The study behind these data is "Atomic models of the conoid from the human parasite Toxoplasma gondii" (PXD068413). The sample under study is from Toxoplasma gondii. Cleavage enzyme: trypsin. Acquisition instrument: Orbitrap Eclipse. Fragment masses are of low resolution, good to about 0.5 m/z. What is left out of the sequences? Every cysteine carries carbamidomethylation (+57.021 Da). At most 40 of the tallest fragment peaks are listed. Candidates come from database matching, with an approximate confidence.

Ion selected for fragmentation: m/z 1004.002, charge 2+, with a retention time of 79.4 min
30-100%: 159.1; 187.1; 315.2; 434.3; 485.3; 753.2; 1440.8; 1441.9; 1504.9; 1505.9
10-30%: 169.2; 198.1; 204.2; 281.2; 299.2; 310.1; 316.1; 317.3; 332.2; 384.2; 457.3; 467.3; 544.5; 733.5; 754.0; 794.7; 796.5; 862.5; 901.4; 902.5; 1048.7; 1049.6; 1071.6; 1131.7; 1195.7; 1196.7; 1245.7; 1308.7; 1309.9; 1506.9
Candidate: SVQSTPVLM(ox)SVEEAVSAEK
Certainty: confident
Formula: C84H143N21O33S
Share of listed intensity explained: 59%
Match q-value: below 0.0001
Source protein: Formation of crista junctions protein 1 (TGME49_213670, S8F910)
Protein's organism: Toxoplasma gondii
Observed mass: 2005.989 Da
Order not fixed by the main ion series: S1-V2, S4-T5, P6-V7, S10-V11, E13-V15, S16-K19
Matched peaks: y(14) = 1504.9; y(14)++ = 753.2; y(14) isotope = 1505.9; b(3) = 315.2; a(2) = 159.1; b(2) = 187.1; b(5)-H2O = 485.3; y(4) = 434.3; b(4)-H2O = 384.2; y(10) = 1048.7; y(8) = 862.5; y(11) = 1195.7; y(10) isotope = 1049.6; y(12) = 1308.7; b(2)-H2O = 169.2; y(7) = 733.5; y(11) isotope = 1196.7; y(15)-H2O++ or b(8)-H2O = 794.7